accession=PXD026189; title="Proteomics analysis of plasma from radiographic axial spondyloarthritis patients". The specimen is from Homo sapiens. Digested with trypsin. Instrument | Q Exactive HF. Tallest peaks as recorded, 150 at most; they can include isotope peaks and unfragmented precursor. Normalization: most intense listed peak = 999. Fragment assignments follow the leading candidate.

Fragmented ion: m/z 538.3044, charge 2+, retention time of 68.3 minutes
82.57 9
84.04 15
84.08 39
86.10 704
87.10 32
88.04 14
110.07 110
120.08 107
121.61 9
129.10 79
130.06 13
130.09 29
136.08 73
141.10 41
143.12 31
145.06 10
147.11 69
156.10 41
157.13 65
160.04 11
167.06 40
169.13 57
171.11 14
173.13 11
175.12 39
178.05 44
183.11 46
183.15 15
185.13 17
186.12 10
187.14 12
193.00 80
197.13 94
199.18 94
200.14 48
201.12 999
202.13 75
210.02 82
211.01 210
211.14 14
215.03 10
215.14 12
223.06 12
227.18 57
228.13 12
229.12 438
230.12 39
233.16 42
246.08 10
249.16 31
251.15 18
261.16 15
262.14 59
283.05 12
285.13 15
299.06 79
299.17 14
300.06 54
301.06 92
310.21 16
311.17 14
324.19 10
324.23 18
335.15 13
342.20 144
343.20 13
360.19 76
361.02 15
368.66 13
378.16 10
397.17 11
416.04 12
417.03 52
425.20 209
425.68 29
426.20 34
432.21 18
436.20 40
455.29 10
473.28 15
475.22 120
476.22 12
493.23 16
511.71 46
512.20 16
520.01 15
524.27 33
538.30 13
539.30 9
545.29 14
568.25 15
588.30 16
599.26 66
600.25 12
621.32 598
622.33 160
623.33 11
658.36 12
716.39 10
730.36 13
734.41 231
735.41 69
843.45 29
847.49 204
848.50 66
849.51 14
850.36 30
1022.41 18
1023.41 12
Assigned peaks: 147.11 (y1); 262.14 (y2); 425.20 (y3); 524.27 (y4); 621.32 (y5); 311.17 (y5 2+); 734.41 (y6); 847.49 (y7); 229.12 (b2); 342.20 (b3); 455.29 (b4); 129.10 (y1-H2O); 130.09 (y1-NH3); 716.39 (y6-H2O); 324.19 (b3-H2O); 88.04 (a1); 201.12 (a2); 169.13 (int. PV-CO); 183.15 (int. LP-CO); 197.13 (int. PV); 199.18 (int. II-CO); 211.14 (int. LP); 227.18 (int. II); 310.21 (int. LPV); 324.23 (int. ILP); 360.19 (int. PVY); 473.28 (int. LPVY); 475.22 (int. PVYD); 84.08 (imm(K-NH3)); 86.10 (imm(L/I)); 136.08 (imm(Y)); 87.10 (imm(L/I) isotope); 202.13 (a2 isotope); 230.12 (b2 isotope); 343.20 (b3 isotope); 476.22 (int. PVYD isotope); 622.33 (y5 isotope); 623.33 (y5 2nd isotope); 735.41 (y6 isotope); 848.50 (y7 isotope); 849.51 (y7 2nd isotope)
Potential peptides:
  N(deam)IILPVYDK - very high
Chemical formula: C51H82N10O15 | Precursor error: -1.7 ppm | Intensity explained: 70% | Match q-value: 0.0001 | Observed mass: 1074.594 Da